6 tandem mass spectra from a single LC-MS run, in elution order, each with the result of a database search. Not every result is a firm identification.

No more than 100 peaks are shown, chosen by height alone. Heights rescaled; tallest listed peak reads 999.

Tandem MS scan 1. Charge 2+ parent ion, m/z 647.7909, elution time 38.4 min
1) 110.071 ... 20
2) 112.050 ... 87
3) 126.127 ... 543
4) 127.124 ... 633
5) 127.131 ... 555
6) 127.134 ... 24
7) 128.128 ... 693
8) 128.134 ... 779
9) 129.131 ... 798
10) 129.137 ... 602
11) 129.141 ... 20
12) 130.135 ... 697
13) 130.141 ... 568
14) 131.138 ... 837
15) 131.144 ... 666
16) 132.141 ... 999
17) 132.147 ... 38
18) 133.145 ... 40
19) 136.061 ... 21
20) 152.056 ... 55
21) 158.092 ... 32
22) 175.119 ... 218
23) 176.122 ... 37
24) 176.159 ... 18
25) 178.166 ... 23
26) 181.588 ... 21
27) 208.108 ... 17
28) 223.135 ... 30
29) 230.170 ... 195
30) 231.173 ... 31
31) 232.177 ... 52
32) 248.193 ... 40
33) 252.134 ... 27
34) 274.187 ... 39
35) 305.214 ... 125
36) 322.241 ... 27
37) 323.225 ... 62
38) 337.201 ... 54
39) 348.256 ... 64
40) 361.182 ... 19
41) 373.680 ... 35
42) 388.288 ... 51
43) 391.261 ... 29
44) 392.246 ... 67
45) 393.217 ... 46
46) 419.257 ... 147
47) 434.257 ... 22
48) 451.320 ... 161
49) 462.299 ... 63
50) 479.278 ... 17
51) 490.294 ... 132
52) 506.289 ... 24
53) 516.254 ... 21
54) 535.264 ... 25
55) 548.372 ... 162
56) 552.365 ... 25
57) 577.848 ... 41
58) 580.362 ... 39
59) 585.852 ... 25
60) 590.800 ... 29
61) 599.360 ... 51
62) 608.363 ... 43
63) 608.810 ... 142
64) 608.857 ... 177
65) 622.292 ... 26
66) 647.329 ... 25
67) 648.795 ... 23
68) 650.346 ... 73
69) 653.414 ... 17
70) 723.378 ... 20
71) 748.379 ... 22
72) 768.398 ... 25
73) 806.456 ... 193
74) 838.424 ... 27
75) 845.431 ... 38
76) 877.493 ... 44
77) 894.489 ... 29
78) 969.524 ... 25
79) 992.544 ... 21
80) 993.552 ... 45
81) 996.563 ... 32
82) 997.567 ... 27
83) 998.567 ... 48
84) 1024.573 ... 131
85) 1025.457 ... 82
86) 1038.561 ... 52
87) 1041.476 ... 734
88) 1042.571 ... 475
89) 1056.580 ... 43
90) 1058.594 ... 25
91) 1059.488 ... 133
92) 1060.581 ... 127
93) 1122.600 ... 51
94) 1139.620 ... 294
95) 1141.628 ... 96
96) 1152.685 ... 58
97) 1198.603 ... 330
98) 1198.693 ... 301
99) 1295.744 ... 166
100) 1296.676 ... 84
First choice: [TMTpro]-SNS[Phospho]FNADR (75%)
Ions assigned: reporter ion (126.127), reporter ion (127.124), reporter ion (127.131), reporter ion (127.134), reporter ion (128.128), reporter ion (128.134), reporter ion (129.131), reporter ion (129.137), reporter ion (129.141), reporter ion (130.135), reporter ion (130.141), reporter ion (131.138), reporter ion (131.144), reporter ion (132.141), reporter ion (132.147), reporter ion (133.145), y1-17 (158.092), y1 (175.119), y1 13C (176.122), whole tag (305.214), y3 (361.182), b1 (392.246), b2 (506.289), y5 (622.292)

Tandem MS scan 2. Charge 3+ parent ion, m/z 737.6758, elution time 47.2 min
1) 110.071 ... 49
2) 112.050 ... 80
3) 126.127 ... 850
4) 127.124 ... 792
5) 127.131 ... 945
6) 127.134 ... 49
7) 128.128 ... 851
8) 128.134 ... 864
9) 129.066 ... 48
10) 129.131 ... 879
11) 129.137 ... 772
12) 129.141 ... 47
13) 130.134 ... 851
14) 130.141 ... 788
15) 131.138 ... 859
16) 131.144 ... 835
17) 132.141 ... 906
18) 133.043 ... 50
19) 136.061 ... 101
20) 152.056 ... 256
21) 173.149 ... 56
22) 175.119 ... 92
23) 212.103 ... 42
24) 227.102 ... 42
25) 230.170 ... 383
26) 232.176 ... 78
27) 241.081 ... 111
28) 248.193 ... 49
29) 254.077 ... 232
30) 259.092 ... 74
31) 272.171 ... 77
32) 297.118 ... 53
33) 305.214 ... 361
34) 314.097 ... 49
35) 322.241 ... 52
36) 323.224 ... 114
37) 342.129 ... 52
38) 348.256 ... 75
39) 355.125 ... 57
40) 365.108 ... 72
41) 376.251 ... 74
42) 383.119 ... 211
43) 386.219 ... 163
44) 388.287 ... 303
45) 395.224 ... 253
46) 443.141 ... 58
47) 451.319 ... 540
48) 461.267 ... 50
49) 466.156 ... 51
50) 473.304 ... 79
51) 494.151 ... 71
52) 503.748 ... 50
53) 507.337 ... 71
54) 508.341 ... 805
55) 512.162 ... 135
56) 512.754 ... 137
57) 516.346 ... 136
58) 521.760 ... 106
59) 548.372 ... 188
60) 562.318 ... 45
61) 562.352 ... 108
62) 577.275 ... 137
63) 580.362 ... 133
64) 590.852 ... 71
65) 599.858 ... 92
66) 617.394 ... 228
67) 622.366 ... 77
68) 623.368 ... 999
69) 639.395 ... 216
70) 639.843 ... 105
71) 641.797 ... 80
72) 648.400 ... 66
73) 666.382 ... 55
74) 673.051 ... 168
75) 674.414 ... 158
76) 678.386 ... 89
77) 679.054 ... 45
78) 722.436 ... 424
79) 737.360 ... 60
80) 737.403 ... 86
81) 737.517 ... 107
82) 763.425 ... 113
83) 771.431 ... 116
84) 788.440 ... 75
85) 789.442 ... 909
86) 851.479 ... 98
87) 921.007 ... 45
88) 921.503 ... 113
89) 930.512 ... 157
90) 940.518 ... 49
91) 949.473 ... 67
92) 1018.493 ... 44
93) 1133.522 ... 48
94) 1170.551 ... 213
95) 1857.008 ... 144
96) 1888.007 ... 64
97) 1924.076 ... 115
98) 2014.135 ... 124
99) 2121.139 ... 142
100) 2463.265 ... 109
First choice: no confident match

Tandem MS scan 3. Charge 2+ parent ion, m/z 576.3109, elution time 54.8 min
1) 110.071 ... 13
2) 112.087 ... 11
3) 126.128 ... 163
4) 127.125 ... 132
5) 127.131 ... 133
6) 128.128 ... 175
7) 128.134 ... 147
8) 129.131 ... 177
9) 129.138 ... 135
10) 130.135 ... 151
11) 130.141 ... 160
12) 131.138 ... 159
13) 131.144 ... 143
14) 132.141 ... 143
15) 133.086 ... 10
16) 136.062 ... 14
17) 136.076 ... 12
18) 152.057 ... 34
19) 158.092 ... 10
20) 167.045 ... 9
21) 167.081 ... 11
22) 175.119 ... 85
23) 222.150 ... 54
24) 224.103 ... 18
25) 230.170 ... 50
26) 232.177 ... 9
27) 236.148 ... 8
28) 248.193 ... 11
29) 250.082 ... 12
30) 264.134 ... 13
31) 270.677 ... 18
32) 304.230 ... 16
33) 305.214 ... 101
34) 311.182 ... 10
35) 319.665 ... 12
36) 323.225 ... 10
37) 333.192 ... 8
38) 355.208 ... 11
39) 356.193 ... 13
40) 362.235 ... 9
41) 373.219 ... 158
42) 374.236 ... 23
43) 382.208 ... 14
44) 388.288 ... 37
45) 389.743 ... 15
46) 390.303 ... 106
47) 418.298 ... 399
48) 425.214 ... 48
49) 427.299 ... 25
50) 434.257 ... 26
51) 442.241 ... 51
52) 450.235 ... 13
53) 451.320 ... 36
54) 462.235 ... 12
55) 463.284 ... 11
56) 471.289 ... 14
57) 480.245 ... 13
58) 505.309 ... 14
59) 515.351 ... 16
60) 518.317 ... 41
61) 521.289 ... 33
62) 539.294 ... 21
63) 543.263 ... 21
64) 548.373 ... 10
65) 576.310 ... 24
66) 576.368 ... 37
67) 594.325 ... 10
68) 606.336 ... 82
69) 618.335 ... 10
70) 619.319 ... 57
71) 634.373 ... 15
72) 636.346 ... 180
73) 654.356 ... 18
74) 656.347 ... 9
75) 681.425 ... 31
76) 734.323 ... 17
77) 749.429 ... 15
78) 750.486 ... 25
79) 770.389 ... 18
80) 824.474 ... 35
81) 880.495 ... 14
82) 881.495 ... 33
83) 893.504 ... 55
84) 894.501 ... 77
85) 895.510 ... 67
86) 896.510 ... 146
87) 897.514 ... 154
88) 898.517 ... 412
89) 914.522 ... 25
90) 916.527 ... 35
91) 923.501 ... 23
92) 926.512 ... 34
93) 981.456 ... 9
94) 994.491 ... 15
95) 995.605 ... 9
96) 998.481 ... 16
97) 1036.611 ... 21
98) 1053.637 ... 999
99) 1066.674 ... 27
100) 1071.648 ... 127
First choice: [TMTpro]-LPPS[Phospho]PTR (70%)
Ions assigned: imm(R-17) (112.087), reporter ion (126.128), reporter ion (127.125), reporter ion (127.131), reporter ion (128.128), reporter ion (128.134), reporter ion (129.131), reporter ion (129.138), reporter ion (130.135), reporter ion (130.141), reporter ion (131.138), reporter ion (131.144), reporter ion (132.141), y1-17 (158.092), y1 (175.119), whole tag (305.214), y3-18 (355.208), y3-17 (356.193), y3 (373.219), a1 (390.303), b1 (418.298), y4-98 (442.241), b2 (515.351), y5-98 (539.294), parent^2 (576.310), y6-98 (636.346), b4-98 (681.425), y6 (734.323)

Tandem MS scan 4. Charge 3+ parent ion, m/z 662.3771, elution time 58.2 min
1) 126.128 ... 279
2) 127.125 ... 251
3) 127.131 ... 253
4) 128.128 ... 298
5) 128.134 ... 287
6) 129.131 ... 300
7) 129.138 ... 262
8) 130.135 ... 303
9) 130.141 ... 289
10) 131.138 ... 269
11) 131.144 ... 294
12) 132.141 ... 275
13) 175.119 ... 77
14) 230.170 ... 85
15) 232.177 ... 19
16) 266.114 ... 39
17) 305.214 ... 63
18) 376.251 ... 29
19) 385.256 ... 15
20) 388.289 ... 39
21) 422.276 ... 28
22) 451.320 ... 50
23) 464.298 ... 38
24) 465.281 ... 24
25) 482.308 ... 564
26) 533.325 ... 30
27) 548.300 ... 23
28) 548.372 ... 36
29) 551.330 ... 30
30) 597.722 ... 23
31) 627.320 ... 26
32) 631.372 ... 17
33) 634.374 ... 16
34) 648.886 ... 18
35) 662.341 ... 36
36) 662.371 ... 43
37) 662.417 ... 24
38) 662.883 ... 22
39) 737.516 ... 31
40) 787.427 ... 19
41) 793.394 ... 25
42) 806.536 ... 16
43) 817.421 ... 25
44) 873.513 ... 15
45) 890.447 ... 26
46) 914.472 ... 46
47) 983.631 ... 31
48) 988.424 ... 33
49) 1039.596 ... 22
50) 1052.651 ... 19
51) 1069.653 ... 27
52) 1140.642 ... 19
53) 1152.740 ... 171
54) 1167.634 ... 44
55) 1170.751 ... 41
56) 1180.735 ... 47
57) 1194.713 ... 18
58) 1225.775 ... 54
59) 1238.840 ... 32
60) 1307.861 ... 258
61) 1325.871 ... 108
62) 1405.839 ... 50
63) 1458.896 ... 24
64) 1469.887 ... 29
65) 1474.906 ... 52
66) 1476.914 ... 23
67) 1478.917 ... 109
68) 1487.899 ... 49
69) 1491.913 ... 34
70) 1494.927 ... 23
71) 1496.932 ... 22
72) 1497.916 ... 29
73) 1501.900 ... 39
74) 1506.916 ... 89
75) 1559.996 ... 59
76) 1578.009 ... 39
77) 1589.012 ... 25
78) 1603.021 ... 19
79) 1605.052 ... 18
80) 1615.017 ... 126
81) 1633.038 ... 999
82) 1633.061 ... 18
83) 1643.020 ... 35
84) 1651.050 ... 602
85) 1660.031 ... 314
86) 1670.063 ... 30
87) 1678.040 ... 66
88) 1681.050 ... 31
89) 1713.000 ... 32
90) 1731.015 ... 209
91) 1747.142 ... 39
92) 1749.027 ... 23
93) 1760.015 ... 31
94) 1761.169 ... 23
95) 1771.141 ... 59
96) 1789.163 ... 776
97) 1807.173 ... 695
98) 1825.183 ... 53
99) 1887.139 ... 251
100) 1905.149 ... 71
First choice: [TMTpro]-K[TMTpro]S[Phospho]K[TMTpro]S[Phospho]PPLR (90%)
Ions assigned: reporter ion (126.128), reporter ion (127.125), reporter ion (127.131), reporter ion (128.128), reporter ion (128.134), reporter ion (129.131), reporter ion (129.138), reporter ion (130.135), reporter ion (130.141), reporter ion (131.138), reporter ion (131.144), reporter ion (132.141), y1 (175.119), whole tag (305.214), y3 (385.256), y4-18 (464.298), y4-17 (465.281), y4 (482.308), y5-98 (551.330), b1 (737.516), b2-98 (806.536), y6-98 (983.631), b3-98 (1238.840), b4-98 (1405.839)

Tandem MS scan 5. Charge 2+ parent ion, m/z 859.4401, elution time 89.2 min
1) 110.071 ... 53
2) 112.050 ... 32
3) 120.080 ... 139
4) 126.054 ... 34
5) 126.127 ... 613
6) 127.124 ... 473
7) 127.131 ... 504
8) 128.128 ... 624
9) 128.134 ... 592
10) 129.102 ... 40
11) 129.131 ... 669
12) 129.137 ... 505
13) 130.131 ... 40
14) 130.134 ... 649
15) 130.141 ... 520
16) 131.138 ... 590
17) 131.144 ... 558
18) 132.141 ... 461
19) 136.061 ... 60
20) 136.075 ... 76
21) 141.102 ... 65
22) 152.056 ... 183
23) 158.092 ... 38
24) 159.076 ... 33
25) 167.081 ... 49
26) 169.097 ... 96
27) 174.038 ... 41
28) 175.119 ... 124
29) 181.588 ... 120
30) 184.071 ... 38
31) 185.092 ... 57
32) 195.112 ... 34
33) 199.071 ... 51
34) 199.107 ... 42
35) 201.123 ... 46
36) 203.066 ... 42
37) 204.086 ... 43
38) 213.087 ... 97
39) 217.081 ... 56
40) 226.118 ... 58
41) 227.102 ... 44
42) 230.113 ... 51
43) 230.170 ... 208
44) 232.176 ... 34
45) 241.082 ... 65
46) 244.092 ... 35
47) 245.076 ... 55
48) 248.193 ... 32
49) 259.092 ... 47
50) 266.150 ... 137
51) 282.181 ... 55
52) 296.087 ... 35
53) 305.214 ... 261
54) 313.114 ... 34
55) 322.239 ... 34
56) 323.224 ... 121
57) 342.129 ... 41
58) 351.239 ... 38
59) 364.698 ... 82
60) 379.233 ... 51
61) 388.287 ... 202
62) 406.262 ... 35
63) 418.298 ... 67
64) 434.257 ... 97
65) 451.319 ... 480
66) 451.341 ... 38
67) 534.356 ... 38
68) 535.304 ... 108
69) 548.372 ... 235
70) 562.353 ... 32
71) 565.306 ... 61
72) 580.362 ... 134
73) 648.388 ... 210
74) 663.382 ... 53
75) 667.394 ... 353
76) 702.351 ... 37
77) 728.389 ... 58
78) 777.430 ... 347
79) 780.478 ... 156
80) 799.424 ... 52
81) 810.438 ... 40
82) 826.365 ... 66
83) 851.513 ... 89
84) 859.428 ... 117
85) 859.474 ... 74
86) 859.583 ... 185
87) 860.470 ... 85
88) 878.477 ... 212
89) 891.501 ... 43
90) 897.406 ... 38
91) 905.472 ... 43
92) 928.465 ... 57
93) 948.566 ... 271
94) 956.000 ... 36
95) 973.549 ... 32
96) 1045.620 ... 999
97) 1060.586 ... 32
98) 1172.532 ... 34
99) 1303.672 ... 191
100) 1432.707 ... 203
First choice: no peptide assigned

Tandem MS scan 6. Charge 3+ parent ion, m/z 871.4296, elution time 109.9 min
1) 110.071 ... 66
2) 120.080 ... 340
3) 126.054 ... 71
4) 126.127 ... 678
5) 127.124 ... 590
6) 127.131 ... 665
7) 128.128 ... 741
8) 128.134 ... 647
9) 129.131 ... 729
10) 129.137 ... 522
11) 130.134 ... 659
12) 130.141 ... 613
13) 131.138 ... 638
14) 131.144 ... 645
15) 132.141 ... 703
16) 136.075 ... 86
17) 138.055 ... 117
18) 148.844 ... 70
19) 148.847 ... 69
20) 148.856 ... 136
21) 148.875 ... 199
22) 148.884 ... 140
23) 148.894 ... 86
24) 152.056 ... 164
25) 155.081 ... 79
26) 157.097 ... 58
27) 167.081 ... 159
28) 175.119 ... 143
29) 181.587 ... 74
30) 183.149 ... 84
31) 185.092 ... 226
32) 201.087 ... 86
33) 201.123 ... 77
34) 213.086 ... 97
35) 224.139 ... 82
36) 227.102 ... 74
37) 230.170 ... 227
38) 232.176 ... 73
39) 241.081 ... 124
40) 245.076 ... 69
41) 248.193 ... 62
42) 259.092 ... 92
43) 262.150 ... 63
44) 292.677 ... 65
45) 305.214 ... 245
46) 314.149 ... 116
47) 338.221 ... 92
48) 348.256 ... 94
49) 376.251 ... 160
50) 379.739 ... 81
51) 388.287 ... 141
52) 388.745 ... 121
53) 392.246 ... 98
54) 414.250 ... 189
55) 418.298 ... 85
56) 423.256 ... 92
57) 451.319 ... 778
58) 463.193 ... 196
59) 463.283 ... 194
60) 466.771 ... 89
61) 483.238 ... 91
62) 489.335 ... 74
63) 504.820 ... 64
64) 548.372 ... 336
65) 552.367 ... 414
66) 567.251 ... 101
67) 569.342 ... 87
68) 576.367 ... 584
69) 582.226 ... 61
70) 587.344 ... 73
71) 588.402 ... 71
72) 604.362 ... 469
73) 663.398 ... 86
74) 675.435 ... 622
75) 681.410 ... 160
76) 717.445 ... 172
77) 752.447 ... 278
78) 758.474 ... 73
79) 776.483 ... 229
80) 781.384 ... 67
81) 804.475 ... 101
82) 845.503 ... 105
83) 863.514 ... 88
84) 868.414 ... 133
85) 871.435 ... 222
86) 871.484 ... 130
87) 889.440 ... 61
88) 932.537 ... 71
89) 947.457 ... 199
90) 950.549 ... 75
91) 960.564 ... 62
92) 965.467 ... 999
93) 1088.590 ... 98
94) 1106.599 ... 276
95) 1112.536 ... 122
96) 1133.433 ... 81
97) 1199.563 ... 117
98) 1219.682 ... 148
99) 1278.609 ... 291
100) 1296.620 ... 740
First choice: no confident match

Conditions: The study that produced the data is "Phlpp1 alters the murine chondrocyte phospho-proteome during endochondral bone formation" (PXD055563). The biological material was derived from Mus musculus. Protease used: trypsin. The mass spectrometer was Orbitrap Fusion Lumos.